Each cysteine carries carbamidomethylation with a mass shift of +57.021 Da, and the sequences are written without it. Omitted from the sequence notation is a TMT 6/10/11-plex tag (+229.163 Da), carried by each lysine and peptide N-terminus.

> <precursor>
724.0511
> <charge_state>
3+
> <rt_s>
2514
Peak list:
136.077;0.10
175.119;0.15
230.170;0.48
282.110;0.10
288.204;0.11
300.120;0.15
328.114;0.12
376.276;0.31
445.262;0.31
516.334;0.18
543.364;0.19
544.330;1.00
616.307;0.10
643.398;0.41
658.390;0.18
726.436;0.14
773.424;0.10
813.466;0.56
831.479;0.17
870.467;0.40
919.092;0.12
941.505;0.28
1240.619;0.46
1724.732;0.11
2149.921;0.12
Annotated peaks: {"y1+": 175.119, "y2+": 288.204, "y5+": 543.364, "y6+": 658.390, "y8+": 870.467, "y9+": 941.505, "y12+": 1240.619, "b3+": 445.262, "b4+": 544.330, "b5+": 643.398, "b7+": 831.479, "b6-H2O+": 726.436, "b7-H2O+": 813.466, "a4+": 516.334, "int(PSD-H2O)": 282.110, "int(PSD)": 300.120, "int(PDD)": 328.114, "cleaved tag": 230.170}
Proposed peptides:
1. GTGVVTSVPSDAPDDIAALR 99%
Explained intensity: 85%
Bonds covered: 11 of 19
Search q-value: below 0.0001
Residues the ladder does not order: G1-G3, T6-S7, P9-D11, P13-D14, I16-A18

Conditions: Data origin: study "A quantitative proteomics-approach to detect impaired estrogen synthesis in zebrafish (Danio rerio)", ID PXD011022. Sampled organism(s): Danio rerio. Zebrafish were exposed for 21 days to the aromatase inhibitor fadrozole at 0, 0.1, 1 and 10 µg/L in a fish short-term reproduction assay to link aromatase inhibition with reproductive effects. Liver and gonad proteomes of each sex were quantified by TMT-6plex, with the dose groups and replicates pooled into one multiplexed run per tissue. Conditions of this sample: material: testis; time: 21 days exposure. Peptides were generated by digestion with trypsin. The peptides were measured on Q Exactive.